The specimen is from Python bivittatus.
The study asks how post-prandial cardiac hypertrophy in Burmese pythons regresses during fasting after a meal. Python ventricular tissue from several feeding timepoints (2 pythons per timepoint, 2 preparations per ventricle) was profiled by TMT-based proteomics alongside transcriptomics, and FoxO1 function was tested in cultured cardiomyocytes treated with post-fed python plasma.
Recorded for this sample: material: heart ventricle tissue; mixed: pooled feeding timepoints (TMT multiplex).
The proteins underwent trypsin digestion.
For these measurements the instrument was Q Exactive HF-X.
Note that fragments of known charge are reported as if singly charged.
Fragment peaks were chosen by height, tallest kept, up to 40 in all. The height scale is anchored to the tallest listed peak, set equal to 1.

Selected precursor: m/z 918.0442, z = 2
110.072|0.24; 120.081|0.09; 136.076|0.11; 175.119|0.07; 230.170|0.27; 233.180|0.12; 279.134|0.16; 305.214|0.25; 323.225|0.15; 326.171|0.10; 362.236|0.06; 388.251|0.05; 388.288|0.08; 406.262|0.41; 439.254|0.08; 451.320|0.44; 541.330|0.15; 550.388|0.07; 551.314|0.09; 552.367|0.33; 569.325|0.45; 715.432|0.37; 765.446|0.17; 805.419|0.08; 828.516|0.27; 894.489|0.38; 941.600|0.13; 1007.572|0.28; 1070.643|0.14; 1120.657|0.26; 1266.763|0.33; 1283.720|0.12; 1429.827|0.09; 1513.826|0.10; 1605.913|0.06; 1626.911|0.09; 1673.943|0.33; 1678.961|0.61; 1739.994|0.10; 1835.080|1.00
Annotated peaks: 451.32 y1 +K[TMTpro], 552.37 y2 +T, 715.43 y3 +Y, 828.52 y4 +L, 941.60 y5 +I, 1070.64 y6 +E, 1266.76 y8 +PV, 1429.83 y9 +Y, 406.26 b1 +[TMTpro]-T, 569.33 b2 +Y, 765.45 b4 +PV, 894.49 b5 +E, 1007.57 b6 +I, 1120.66 b7 +L, 1283.72 b8 +Y, 551.31 b2-H2O, 541.33 a2, 1835.08 prec, 326.17 int PVE, 439.25 int PVEI, 136.08 Y immonium, 305.21 intact tag
Proposed sequence: [TMTpro]-TYPVEILYTK[TMTpro]
Assignment confidence: 99%
Close rivals: none found
Theoretical neutral mass: 1834.0737 Da; Precursor error: +0.1 ppm; Matched intensity: 68%; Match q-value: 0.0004; Protein: ATP-dependent RNA helicase DHX8 (DHX8, A0A9F2WDK0); Organism: Python bivittatus; Neutral mass: 1834.074 Da; Stretches of unproven order: P3-V4